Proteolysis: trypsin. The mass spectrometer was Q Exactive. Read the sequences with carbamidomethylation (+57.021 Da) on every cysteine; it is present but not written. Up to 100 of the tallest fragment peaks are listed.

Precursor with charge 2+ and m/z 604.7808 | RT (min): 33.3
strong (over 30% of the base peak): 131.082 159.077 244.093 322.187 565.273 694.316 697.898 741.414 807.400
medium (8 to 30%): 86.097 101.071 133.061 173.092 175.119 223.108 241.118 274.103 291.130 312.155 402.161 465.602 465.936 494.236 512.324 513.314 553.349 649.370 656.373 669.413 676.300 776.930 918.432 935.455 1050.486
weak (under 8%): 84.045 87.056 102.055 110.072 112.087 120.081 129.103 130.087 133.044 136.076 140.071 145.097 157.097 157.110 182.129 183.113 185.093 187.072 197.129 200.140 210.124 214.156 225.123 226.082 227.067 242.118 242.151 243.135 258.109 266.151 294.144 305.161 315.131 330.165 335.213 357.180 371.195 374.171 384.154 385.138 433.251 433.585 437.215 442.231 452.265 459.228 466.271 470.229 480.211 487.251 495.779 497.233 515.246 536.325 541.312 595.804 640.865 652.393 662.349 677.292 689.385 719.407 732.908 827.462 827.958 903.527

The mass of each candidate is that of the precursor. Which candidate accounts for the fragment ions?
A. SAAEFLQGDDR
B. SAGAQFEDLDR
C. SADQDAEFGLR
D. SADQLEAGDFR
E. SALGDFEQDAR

D = SADQLEAGDFR. Series b and y, matched ions: 3 for A, 4 for B, 7 for C, 13 for D and 3 for E.

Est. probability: 0.99
Fragment assignments:
322.187,y2
694.316,y6
159.077,b2
565.273,y5
807.400,y7
244.093,internal DQ
131.082,a2
175.119,y1
274.103,b3
494.236,y4
1050.486,y9
402.161,b4
86.097,Imm-L/I
918.432,y8-NH3
935.455,y8
101.071,Imm-Q
676.300,y6-H2O
120.081,Imm-F
315.131,internal ADQ
459.228,y8-H2O^2
515.246,b5
102.055,Imm-E
187.072,internal AD
258.109,internal EAG
84.045,Imm-E-H2O
357.180,internal DQL
371.195,internal QLE
442.231,internal QLEA
487.251,a5
385.138,b4-NH3
112.087,Imm-R-NH3
384.154,b4-H2O
214.156,internal QL-CO
243.135,internal LE
437.215,y3
225.123,internal LE-H2O
497.233,b5-H2O
677.292,y6-NH3
305.161,y2-NH3
157.110,y1-H2O
242.151,internal QL